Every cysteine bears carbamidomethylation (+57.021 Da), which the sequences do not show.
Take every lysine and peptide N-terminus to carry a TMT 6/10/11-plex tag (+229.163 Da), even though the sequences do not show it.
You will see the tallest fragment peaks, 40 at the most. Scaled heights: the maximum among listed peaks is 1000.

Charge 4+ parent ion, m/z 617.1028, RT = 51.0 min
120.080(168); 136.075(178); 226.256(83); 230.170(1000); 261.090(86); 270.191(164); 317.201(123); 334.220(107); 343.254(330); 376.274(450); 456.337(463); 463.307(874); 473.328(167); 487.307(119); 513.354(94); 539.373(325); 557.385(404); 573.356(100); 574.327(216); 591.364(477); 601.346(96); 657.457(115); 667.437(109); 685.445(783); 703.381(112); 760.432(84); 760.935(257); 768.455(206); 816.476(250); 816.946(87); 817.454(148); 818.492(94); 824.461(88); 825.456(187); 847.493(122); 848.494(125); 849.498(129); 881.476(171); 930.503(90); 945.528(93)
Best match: LLTQMESEKENLQSK
Conf.: secure, 99%
Theoretical neutral mass: 2464.3816 Da; Explained intensity: 78%; Backbone bonds with an ion: 11 of 14; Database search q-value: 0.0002; Neutral mass: 2464.382 Da; Residues the ladder does not order: S7-E10
Fragment annotation:
376.27 y1
463.31 y2
591.36 y3
818.49 y5
760.94 y9++
825.46 y10++
343.25 b1
456.34 b2
557.39 b3
685.45 b4
816.48 b5
945.53 b6
824.46 b10++
881.48 b11++
573.36 y3-H2O
930.50 y6-NH3
816.95 y10-NH3++
539.37 b3-H2O
667.44 b4-H2O
261.09 int(ME)
487.31 int(EK)
601.35 int(KEN)
703.38 int(ESEK)
230.17 intact tag
817.45 y10-NH3++ isotope

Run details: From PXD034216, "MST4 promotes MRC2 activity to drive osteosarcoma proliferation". Organism of origin: Homo sapiens. Cell pellets lysed in SDT buffer, FASP trypsin digestion, TMT 6-plex labelling, high-pH reverse-phase fractionation, nanoLC C18 separation, Orbitrap data-dependent top10 HCD acquisition in positive mode. Sample details: strain: SaOS-2; material: osteosarcoma cells; tmt mix: MST4 overexpression and empty vector control, three replicates each. Proteolysis: trypsin. Instrument = Orbitrap Fusion; fragmentation = HCD.